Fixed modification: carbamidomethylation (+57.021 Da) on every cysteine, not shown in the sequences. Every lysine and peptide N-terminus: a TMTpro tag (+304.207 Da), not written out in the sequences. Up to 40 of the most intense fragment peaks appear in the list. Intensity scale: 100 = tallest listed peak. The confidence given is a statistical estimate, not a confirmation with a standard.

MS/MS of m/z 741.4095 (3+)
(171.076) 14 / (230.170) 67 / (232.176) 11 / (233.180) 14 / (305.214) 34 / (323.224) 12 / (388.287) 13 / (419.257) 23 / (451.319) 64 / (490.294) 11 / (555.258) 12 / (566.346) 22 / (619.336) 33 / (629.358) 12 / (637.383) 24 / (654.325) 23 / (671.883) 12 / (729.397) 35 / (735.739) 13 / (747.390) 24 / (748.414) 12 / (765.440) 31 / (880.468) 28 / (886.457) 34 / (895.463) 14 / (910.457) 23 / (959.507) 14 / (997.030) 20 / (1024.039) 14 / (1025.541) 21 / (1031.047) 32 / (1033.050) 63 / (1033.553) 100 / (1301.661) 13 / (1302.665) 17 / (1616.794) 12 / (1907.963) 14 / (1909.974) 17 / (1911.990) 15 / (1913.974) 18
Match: NAEQYKDQADK
Certainty: 99%
Close rivals: nothing close
Chemical formula: C78[13C]21H159N19[15N]6O31
Precursor mass error: -4.2 ppm
Matched intensity: 43%
Backbone bonds with an ion: 10 of 10
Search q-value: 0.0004
Source protein: Myosin-9 (MYH9, P35579)
Taxon: Homo sapiens
Order taken from the database: none
Interpreted peaks: 305.214 = intact tag, 419.257 = b1, 451.319 = y1, 490.294 = b2, 566.346 = y2, 619.336 = b3, 637.383 = y3, 671.883 = b6^2, 729.397 = b7^2, 735.739 = parent-NH3^3, 747.390 = b4, 748.414 = y4-NH3, 765.440 = y4, 880.468 = y5, 886.457 = b10^2, 910.457 = b5

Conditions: This one is from Homo sapiens. Digestion was done with trypsin. Instrument used: Orbitrap Exploris 480. Fragmentation used: HCD.